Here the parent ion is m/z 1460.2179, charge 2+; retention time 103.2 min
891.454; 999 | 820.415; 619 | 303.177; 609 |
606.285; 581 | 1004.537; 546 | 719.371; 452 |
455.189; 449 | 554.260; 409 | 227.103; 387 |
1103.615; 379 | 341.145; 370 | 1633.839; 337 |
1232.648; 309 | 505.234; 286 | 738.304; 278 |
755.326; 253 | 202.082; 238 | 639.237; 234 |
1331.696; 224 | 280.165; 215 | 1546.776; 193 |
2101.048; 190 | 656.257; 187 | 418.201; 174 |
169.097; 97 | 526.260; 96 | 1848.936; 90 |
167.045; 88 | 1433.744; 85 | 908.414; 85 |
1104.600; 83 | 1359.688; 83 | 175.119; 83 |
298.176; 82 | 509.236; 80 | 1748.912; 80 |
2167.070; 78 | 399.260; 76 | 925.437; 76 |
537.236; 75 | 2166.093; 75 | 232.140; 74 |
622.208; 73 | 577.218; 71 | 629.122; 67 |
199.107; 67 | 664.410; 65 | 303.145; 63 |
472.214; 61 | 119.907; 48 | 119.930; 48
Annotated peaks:
175.119,y1 +R
232.140,y2 +G
303.177,y3 +A
418.201,y4 +D
505.234,y5 +S
606.285,y6 +T
719.371,y7 +L
820.415,y8 +T
891.454,y9 +A
1004.537,y10 +L
1103.615,y11 +V
1232.648,y12 +E
1331.696,y13 +V
1633.839,y16 +SNT
1359.688,y26^2
202.082,b2 +SN
656.257,b6
755.326,b7 +V
925.437,b9 +GL
639.237,b6-17
738.304,b7-17
908.414,b9-17
199.107,PE-28 internal
227.103,PE internal
341.145,NPE internal
399.260,LATL internal
455.189,NPEN internal
554.260,PENNV internal
First choice: SNPENNVGLM(+15.99)TLSNTVEVLATLTSDAGR - near certain
Modified residues: oxidation on M10
Elemental formula: C120H203N35O47S
Protein: 26S proteasome non-ATPase regulatory subunit 4 (Rpn10, P55035)
Protein positions: 43-70
Observed mass: 2918.421 Da

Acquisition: The sample derives from Drosophila melanogaster. Protein cleavage by trypsin. Instrument and fragmentation method: Q Exactive, HCD.